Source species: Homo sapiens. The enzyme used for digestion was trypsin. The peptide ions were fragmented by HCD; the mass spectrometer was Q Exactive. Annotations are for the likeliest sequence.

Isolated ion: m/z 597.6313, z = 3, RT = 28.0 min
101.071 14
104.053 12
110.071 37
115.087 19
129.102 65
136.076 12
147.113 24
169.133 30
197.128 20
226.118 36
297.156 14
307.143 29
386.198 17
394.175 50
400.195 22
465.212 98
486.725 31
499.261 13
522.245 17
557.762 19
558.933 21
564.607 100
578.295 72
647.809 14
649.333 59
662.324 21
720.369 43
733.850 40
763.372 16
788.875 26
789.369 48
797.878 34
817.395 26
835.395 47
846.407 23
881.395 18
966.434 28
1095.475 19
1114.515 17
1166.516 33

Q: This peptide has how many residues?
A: The peptide is 17 residues long.

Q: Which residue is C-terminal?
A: Lysine, K.

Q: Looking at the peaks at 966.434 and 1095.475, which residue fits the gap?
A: The match is glutamate (E): gap 129.041, residue mass 129.043.

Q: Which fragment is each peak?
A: {"y(1)": 147.113, "y(2)": 307.143, "y(3)": 394.175, "y(4)": 465.212, "y(5)": 578.295, "y(6)": 649.333, "y(7)": 720.369, "y(8)": 835.395, "y(9)": 966.434, "y(10)": 1095.475, "y(11)": 1166.516, "y(12)^2": 647.809, "y(14)^2": 733.850, "y(15)^2": 797.878, "y(16)^2": 846.407, "y(16)^3": 564.607, "b(2)": 197.128, "y(1)-H2O": 129.102, "y(15)-H2O^2": 788.875, "y(15)-NH3^2": 789.369, "a(2)": 169.133, "internal PQ": 226.118, "internal PQA": 297.156, "imm(Q)": 101.071, "imm(M)": 104.053}

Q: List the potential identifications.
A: VPQATKAEMDAAIASC(+57.02)K
How sure: firm